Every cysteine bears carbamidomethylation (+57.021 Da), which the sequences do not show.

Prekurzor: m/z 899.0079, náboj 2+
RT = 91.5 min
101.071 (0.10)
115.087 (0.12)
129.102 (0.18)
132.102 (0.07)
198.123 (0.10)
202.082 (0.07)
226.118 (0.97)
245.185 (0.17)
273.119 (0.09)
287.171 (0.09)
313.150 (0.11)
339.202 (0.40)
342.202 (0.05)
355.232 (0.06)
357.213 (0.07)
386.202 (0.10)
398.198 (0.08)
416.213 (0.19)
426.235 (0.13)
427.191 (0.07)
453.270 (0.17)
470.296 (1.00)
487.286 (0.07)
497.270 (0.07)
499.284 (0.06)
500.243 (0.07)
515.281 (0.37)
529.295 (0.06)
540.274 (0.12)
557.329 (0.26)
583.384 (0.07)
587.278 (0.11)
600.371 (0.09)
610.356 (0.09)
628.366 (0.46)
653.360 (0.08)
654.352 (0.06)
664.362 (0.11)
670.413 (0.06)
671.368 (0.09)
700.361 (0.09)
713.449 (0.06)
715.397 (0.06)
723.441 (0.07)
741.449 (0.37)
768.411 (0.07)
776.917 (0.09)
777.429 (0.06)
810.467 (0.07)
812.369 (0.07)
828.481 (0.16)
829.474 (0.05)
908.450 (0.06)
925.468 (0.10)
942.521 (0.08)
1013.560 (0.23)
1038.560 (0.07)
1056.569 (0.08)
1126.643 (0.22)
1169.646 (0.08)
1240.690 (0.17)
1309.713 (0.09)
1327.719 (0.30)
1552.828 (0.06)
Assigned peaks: {"immonium Q": 101.071, "y1": 132.102, "int PQ-CO": 198.123, "int NS": 202.082, "int PQ": 226.118, "y2": 245.185, "int SGGA": 273.119, "b3": 287.171, "int SPQ": 313.150, "int PQL": 339.202, "int EVI": 342.202, "y3-H2O": 355.232, "int KEV": 357.213, "int AINS": 386.202, "b4": 416.213, "int SPQL": 426.235, "int NSPQ": 427.191, "y4-NH3": 453.270, "y4": 470.296, "a5": 487.286, "b5-H2O": 497.270, "b5": 515.281, "y5": 557.329, "a6": 600.371, "b6-H2O": 610.356, "b6": 628.366, "y6-H2O": 653.360, "b14++": 664.362, "y6": 671.368, "a7": 713.449, "b7-H2O": 723.441, "b7": 741.449, "b16-NH3++": 768.411, "b16++": 776.917, "b8-H2O": 810.467, "b8": 828.481, "b10": 942.521, "b11": 1013.560, "y11-H2O": 1038.560, "y11": 1056.569, "b12": 1126.643, "y12": 1169.646, "b13": 1240.690, "b14-H2O": 1309.713, "b14": 1327.719, "b16": 1552.828}
Interpretation: ASKEVILSGGAINSPQLL
Estimated probability: 99%
Matched intensity: 84%; Bond coverage: 13 of 17; Taxon: Homo sapiens; Neutral mass: 1796.001 Da; Residues whose order the peaks leave open: A1-K3, P15-Q16

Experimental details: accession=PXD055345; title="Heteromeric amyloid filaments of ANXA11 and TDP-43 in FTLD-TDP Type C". Sample species: Homo sapiens. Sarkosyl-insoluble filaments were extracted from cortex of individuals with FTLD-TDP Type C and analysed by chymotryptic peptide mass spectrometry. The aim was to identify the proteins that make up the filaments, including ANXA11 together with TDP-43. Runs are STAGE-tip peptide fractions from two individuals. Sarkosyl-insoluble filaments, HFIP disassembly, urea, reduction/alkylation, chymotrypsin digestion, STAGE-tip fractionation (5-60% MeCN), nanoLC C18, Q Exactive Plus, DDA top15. Recorded for this sample: material: prefrontal cortex, sarkosyl-insoluble filament extract; clinical group: FTLD-TDP type C; extract: sarkosyl-insoluble, chymotrypsin digest; fraction: 4. Proteins were cut into peptides with chymotrypsin. Fragmentation by HCD; spectra measured on Q Exactive Plus.